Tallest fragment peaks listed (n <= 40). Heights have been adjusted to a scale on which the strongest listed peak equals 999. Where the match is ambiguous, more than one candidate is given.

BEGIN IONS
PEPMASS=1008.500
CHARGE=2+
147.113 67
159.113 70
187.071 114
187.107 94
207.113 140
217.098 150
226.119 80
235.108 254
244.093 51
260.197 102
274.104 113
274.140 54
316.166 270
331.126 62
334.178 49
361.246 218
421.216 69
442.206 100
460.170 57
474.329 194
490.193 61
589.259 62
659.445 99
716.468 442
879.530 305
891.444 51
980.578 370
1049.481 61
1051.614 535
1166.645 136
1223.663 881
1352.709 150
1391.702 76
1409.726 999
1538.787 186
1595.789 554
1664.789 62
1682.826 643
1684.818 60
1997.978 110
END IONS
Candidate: FSVSGEGEGDATYGK(cam)LTLK
Est. probability: 90%
Mods: carbamidomethylation on K15
Monoisotopic mass: 2014.9848 Da
Intensity explained: 91%
Residues whose order the peaks leave open: F1-S2
Peak labels:
* 147.113 = y1
* 159.113 = int. SV-28
* 187.071 = int. GE
* 187.107 = int. SV
* 207.113 = a2
* 217.098 = b2-18
* 235.108 = b2
* 244.093 = int. GEG
* 260.197 = y2
* 274.104 = int. SGE
* 274.140 = int. SVS
* 316.166 = b3-18
* 331.126 = int. SGEG
* 334.178 = b3
* 361.246 = y3
* 474.329 = y4
* 589.259 = b6-18
* 659.445 = y5
* 716.468 = y6
* 879.530 = y7
* 891.444 = y17^2+
* 980.578 = y8
* 1051.614 = y9
* 1166.645 = y10
* 1223.663 = y11
* 1352.709 = y12
* 1409.726 = y13
* 1538.787 = y14
* 1595.789 = y15
* 1682.826 = y16

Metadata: The analysed material came from Verticillium dahliae JR2. Experimental condition: strain: JR2; material: mycelium; medium: potato dextrose medium; time: 72 h growth; extract: GFP-Trap affinity pull-down. Proteolysis was carried out with trypsin. Run on Q Exactive HF. Fragment peaks have been charge-reduced to 1+ wherever their charge could be determined.